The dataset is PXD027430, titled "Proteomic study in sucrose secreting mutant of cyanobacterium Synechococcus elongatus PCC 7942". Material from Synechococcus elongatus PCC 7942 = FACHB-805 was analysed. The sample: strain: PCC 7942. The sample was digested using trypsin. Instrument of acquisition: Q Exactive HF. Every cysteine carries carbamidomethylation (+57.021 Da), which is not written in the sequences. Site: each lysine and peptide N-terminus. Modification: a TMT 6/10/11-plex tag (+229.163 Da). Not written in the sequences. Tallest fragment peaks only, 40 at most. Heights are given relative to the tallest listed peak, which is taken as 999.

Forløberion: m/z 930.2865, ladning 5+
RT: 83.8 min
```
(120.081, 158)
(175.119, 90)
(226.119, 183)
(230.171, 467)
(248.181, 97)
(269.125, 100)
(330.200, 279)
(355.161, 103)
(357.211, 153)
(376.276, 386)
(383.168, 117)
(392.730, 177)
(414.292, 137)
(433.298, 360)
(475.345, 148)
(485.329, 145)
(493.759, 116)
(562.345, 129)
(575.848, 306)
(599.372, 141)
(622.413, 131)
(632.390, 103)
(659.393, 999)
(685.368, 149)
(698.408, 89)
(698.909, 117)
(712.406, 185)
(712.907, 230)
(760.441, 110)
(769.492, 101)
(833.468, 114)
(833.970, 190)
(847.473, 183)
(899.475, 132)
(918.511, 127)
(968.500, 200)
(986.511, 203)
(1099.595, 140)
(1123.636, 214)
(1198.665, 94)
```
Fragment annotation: 376.276: y(1) +K, 433.298: y(2) +G, 562.345: y(3) +E, 659.393: y(4) +P, 330.200: y(4)(2+), 760.441: y(5) +T, 847.473: y(6) +S, 918.511: y(7) +A, 414.292: b(2) +AL, 485.329: b(3) +A, 599.372: b(4) +N, 899.475: b(7) +NAD, 986.511: b(8) +S, 1099.595: b(9) +L, 1198.665: b(10) +V, 968.500: b(8)-H2O, 269.125: int PGN, 383.168: int PGNN, 120.081: F immonium, 230.171: whole tag
Assignment: ALANNADSLVNGAANAVYSKFPYTTSTPGNNFASTPEGK - high
Neutral mass: 4646.396 Da; Residues the ladder does not order: A1-L2, N5-D7, N11-F32